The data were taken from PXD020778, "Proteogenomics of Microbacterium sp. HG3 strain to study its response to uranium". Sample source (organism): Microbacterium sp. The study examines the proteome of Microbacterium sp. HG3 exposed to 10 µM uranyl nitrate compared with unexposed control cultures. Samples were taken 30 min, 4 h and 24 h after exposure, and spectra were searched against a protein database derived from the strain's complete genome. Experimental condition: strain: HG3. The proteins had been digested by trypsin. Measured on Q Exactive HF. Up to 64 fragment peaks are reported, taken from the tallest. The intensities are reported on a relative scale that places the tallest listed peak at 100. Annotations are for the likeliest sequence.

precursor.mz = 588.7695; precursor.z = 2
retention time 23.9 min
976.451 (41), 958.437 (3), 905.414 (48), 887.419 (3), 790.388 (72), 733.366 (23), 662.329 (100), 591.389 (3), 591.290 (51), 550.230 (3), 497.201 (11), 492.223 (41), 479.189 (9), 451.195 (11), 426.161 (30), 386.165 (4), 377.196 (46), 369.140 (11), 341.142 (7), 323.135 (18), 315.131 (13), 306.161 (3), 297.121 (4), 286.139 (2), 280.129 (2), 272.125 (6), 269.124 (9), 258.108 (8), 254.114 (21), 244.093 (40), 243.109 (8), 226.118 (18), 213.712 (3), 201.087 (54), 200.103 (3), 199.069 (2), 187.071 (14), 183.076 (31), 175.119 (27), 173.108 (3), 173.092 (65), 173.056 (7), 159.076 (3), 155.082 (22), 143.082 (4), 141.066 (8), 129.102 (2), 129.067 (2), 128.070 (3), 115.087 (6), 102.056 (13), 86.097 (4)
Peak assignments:
175.12  y1 +R
306.16  y2 +M
377.20  y3 +A
492.22  y4 +D
591.29  y5 +V
662.33  y6 +A
733.37  y7 +A
790.39  y8 +G
905.41  y9 +D
976.45  y10 +A
201.09  b2 +EA
272.13  b3 +A
958.44  y10-H2O
183.08  b2-H2O
254.11  b3-H2O
369.14  b4-H2O
426.16  b5-H2O
497.20  b6-H2O
102.06  a1
173.09  a2
115.09  internal-AA-CO
129.07  internal-GA
143.08  internal-AA
159.08  internal-AD-CO
173.06  internal-DG
187.07  internal-AD
200.10  internal-GAA
244.09  internal-ADG
258.11  internal-AAD
286.14  internal-AVD
315.13  internal-AADG
Best hit: EAADGAAVDAMR
Est. probability: 0.99
Mass error: +0.3 ppm | Matched intensity: 85% | Backbone bonds with an ion: 10 of 11 | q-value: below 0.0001 | Precursor neutral mass: 1175.524 Da